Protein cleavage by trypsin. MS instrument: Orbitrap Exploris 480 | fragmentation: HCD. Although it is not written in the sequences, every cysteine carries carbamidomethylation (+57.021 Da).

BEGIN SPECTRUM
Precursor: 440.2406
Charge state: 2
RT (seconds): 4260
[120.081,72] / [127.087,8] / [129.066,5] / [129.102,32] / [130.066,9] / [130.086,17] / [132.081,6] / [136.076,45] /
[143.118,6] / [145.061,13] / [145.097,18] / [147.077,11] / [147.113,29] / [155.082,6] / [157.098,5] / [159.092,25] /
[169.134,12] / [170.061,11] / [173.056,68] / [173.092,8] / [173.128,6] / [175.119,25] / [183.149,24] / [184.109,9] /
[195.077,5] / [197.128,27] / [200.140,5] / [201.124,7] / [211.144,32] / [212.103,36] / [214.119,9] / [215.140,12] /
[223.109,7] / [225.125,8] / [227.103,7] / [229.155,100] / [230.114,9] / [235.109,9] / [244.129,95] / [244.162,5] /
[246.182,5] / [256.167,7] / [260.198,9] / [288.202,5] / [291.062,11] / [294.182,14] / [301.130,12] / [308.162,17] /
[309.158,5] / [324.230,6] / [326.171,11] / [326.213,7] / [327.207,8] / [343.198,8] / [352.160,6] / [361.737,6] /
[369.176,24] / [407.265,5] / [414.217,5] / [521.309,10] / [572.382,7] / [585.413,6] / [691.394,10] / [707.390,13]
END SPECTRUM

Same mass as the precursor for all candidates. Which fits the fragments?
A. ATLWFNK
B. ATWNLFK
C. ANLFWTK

Candidate B: ATWNLFK.

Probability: 0.98
Fragment assignments:
mz,ion
120.081,imm F
129.102,y1-H2O
130.086,y1-NH3
145.097,a2
147.113,y1
155.082,b2-H2O
159.092,imm W
173.092,b2
294.182,y2
407.265,y3
414.217,int WNL
521.309,y4
707.390,y5